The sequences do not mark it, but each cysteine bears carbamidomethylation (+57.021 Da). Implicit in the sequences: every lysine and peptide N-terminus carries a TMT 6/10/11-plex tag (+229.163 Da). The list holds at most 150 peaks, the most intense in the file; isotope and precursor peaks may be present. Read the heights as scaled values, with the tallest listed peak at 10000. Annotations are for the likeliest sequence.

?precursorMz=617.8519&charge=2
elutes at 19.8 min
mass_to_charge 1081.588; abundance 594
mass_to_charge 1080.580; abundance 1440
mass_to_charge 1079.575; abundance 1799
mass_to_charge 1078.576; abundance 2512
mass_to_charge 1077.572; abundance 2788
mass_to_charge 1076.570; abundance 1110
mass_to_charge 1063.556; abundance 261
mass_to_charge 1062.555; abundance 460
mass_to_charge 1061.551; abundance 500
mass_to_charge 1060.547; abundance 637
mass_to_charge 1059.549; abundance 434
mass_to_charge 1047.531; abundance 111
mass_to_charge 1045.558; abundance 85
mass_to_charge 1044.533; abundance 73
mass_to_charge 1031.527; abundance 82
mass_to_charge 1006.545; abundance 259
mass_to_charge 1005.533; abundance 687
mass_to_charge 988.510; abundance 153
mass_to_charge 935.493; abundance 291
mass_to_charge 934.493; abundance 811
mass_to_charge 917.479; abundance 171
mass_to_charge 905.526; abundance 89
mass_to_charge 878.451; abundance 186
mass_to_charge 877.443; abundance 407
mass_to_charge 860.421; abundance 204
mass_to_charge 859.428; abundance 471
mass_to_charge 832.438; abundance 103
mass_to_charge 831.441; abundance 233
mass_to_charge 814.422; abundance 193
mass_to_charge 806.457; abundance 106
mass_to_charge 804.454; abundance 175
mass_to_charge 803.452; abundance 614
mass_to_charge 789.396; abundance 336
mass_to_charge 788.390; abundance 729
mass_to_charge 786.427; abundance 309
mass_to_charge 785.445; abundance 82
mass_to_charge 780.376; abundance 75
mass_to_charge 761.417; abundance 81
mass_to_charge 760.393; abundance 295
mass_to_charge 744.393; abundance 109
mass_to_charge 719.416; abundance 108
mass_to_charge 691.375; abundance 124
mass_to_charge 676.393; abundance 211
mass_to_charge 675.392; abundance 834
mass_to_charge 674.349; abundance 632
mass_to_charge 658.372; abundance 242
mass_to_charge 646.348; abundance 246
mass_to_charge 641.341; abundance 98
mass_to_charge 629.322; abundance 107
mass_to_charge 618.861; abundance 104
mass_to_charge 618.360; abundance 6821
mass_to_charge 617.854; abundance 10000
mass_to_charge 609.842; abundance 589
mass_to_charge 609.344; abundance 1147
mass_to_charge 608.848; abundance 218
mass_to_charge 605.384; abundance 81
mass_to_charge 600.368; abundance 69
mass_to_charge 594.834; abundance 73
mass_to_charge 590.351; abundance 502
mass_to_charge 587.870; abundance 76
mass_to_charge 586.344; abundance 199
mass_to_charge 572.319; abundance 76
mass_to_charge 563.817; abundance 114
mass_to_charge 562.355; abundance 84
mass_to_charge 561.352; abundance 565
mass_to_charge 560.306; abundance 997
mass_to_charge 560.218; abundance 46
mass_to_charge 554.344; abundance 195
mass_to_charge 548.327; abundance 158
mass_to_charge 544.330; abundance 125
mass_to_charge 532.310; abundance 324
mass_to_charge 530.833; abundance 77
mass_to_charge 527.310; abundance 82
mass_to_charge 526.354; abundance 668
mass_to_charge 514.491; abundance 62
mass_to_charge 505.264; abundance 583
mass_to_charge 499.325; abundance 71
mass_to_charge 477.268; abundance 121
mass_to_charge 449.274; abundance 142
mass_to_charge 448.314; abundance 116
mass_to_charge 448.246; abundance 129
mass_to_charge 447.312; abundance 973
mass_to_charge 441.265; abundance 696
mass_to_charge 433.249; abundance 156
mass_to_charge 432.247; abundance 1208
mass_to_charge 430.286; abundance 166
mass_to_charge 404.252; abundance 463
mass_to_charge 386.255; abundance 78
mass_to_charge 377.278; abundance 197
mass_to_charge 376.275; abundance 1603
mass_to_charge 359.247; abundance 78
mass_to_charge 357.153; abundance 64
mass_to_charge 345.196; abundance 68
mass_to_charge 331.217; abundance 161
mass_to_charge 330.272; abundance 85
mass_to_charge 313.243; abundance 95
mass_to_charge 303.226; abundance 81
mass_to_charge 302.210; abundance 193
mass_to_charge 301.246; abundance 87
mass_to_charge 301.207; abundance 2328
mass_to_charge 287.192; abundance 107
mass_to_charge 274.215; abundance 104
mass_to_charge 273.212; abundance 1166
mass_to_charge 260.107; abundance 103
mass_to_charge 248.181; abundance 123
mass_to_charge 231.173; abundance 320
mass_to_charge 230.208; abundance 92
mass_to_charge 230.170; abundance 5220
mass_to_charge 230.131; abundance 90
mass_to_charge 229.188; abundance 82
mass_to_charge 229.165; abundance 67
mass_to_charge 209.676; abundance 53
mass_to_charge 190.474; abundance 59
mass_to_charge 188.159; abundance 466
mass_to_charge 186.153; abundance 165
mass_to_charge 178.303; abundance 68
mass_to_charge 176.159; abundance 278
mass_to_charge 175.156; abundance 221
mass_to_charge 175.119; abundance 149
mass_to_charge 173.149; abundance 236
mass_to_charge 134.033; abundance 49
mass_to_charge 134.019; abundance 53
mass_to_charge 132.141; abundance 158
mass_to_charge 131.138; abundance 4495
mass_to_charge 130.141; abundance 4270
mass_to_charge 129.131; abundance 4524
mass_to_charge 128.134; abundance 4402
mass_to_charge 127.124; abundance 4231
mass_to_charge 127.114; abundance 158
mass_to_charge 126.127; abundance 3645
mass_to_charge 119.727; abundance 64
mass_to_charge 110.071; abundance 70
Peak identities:
* 376.275 = y(1) +K
* 447.312 = y(2) +A
* 561.352 = y(3) +N
* 675.392 = y(4) +N
* 803.452 = y(5) +Q
* 934.493 = y(6) +M
* 301.207 = b(1) +A
* 432.247 = b(2) +M
* 560.306 = b(3) +Q
* 674.349 = b(4) +N
* 788.390 = b(5) +N
* 859.428 = b(6) +A
* 359.247 = y(1)-NH3
* 430.286 = y(2)-NH3
* 544.330 = y(3)-NH3
* 658.372 = y(4)-NH3
* 786.427 = y(5)-NH3
* 273.212 = a(1)
* 404.252 = a(2)
* 532.310 = a(3)
* 760.393 = a(5)
* 608.848 = parent-H2O(2+)
* 609.344 = parent-NH3(2+)
* 617.854 = parent(2+)
* 260.107 = MQ internal
* 357.153 = QNN internal
* 230.170 = cleaved tag
* 126.127 = tag reporter
* 127.124 = tag reporter
* 128.134 = tag reporter
* 129.131 = tag reporter
* 130.141 = tag reporter
* 131.138 = tag reporter
* 132.141 = tag reporter 13C
* 231.173 = cleaved tag 13C
* 274.215 = a(1) 13C
* 302.210 = b(1) 13C
* 377.278 = y(1) 13C
* 433.249 = b(2) 13C
* 448.314 = y(2) 13C
* 562.355 = y(3) 13C
* 609.842 = parent-NH3(2+) 13C
* 618.360 = parent(2+) 13C
* 618.861 = parent(2+) 13C2
* 676.393 = y(4) 13C
* 789.396 = b(5) 13C
* 804.454 = y(5) 13C
* 935.493 = y(6) 13C
Suggested sequence: AMQNNAK
Confidence: 0.99
Also possible: none close
PTMs: only the fixed ones; Calculated mass: 1233.6905 Da; Mass error: -1.0 ppm; Intensity explained: 73%

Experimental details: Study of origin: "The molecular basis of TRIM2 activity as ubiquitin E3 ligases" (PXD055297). Species listed for the study: Homo sapiens and Mus musculus. Sample conditions: method: TMT isobaric labelling, high pH reversed-phase fractionation, nanoLC-MS/MS DDA; fraction: fraction 11. The peptides result from digestion with trypsin. MS2 fragmentation method: HCD.